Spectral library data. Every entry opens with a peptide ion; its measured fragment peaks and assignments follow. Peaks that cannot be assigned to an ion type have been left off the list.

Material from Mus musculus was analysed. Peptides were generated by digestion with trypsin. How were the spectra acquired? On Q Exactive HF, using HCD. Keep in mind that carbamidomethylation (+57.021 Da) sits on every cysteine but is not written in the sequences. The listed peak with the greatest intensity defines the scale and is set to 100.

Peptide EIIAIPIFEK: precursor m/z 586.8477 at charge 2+
120.081 39 Imm-F
129.102 22 y1-H2O+
130.086 14 y1-NH3+
147.112 20 y1+
157.133 19 internal-IA-CO
183.148 21 internal-IP-CO
185.127 20 internal-IA
211.144 27 internal-IP
215.138 100 a2+
225.122 12 b2-H2O+
243.133 33 b2+
249.123 2 internal-FE-CO
258.144 9 y2-H2O+
261.157 2 internal-IF
276.153 8 y2+
277.116 6 internal-FE
282.178 3 internal-AIP
298.211 3 internal-IIA
338.206 39 b3-H2O+
356.216 6 b3+
358.210 19 internal-PIF
409.241 9 y7++
423.222 40 y3+
427.253 3 b4+
487.254 20 internal-PIFE
536.306 4 y4+
633.358 92 y5+
746.442 16 y6+
817.474 19 y7+
930.564 12 y8+
Estimated confidence: 99%

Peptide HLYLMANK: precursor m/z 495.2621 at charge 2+
129.102 100 y1-H2O+
130.086 31 y1-NH3+
136.076 19 Imm-Y
147.112 37 y1+
223.154 86 a2+
243.145 14 y2-H2O+
244.128 17 y2-NH3+
249.160 14 internal-LY-CO
251.149 76 b2+
255.143 4 b4-H2O++
261.156 29 y2+
277.154 28 internal-LY
315.164 4 y3-NH3+
332.193 17 y3+
390.236 5 internal-LYL
396.201 28 b3-H2O+
408.194 4 internal-YLM
414.212 27 b3+
463.231 15 y4+
527.295 26 b4+
658.335 7 b5+
729.373 5 b6+
739.378 18 y6+
852.465 4 y7+
Estimated confidence: 99%

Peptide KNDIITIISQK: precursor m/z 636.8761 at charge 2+
129.102 100 y1-H2O+
130.086 24 y1-NH3+
147.112 35 y1+
226.116 7 b2-NH3+
243.143 6 b2+
258.144 21 y2-NH3+
343.158 5 internal-NDI
362.200 26 y3+
471.254 6 b4+
475.281 8 y4+
689.416 10 y6+
798.476 8 b7+
802.512 7 y7+
1030.617 6 y9+
1144.643 6 y10+
Estimated confidence: 99%

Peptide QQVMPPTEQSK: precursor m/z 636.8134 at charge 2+
129.102 100 y1-H2O+
130.086 45 y1-NH3+
147.113 89 y1+
239.112 22 b2-H2O+
240.097 44 b2-NH3+
257.125 23 b2+
338.185 15 b3-H2O+
339.166 37 b3-NH3+
356.195 12 b3+
469.225 12 b4-H2O+
689.354 16 y6+
786.397 91 y7+
917.452 14 y8+
Estimated confidence: 99%

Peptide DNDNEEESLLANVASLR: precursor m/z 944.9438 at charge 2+
171.113 14 internal-VA
173.129 11 internal-SL-CO
175.119 68 y1+
201.122 28 internal-SL
217.081 12 internal-ES
230.076 35 b2+
244.092 22 internal-NE
345.102 11 b3+
375.233 23 y3+
446.271 39 y4+
545.339 11 y5+
588.185 23 b5+
659.384 51 y6+
730.418 88 y7+
843.504 100 y8+
956.584 37 y9+
1043.621 72 y10+
1172.658 60 y11+
1301.708 51 y12+
1430.731 29 y13+
Estimated confidence: 99%